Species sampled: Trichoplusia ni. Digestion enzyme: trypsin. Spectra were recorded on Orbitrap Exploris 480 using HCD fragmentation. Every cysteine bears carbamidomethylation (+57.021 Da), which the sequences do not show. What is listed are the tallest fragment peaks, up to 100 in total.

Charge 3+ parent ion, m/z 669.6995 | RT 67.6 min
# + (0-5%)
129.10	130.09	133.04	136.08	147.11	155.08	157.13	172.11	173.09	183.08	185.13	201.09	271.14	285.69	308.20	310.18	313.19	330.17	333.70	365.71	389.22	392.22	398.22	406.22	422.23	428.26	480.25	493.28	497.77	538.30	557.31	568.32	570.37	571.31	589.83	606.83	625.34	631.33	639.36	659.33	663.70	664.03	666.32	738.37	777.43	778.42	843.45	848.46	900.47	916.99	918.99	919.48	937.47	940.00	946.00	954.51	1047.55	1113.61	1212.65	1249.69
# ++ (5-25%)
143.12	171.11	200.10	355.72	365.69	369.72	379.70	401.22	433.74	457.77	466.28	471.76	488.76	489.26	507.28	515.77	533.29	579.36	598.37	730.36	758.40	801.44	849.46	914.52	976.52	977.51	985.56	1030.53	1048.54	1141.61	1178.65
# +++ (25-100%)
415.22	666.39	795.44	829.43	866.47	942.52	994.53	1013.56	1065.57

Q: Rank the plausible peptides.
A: VATRGLCAIAQAESLRYK (confidence 99%)

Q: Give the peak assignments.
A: 129.10 = y(1)-H2O | 130.09 = y(1)-NH3 | 133.04 = C(cam) immonium | 136.08 = Y immonium | 143.12 = a(2) | 147.11 = y(1) | 155.08 = internal AT-H2O | 157.13 = internal AI-CO | 171.11 = b(2) | 172.11 = internal AQ-CO | 173.09 = internal AT | 183.08 = internal AE-H2O | 185.13 = internal AI | 200.10 = internal AQ | 201.09 = internal AE | 271.14 = internal AQA | 310.18 = y(2) | 313.19 = internal IAQ | 330.17 = internal ESL | 333.70 = y(5)²⁺ | 379.70 = b(7)²⁺ | 389.22 = y(6)-H2O²⁺ | 398.22 = y(6)²⁺ | 406.22 = b(8)-H2O²⁺ | 415.22 = b(8)²⁺ | 428.26 = b(4) | 433.74 = y(7)²⁺ | 466.28 = y(3) | 471.76 = b(9)²⁺ | 488.76 = y(8)-H2O²⁺ | 489.26 = y(8)-NH3²⁺ | 497.77 = y(8)²⁺ | 507.28 = b(10)²⁺ | 533.29 = y(9)²⁺ | 570.37 = a(6) | 571.31 = b(11)²⁺ | 579.36 = y(4) | 589.83 = y(10)²⁺ | 598.37 = b(6) | 606.83 = b(12)²⁺ | 625.34 = y(11)²⁺ | 663.70 = precursor-H2O³⁺ | 664.03 = precursor-NH3³⁺ | 666.39 = y(5) | 758.40 = b(7) | 777.43 = y(6)-H2O | 795.44 = y(6) | 801.44 = a(8) | 829.43 = b(8) | 848.46 = y(7)-H2O | 849.46 = b(16)²⁺ | 866.47 = y(7) | 914.52 = a(9) | 918.99 = y(16)²⁺ | 942.52 = b(9) | 946.00 = y(17)-NH3²⁺ | 954.51 = y(17)²⁺ | 976.52 = y(8)-H2O | 977.51 = y(8)-NH3 | 985.56 = a(10) | 994.53 = y(8) | 1013.56 = b(10) | 1047.55 = y(9)-H2O | 1048.54 = y(9)-NH3 | 1065.57 = y(9) | 1113.61 = a(11) | 1141.61 = b(11) | 1178.65 = y(10) | 1212.65 = b(12) | 1249.69 = y(11)

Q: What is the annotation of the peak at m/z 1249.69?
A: The ion y(11) accounts for m/z 1249.69: the last 11 residues (AIAQAESLRYK), charge 1+.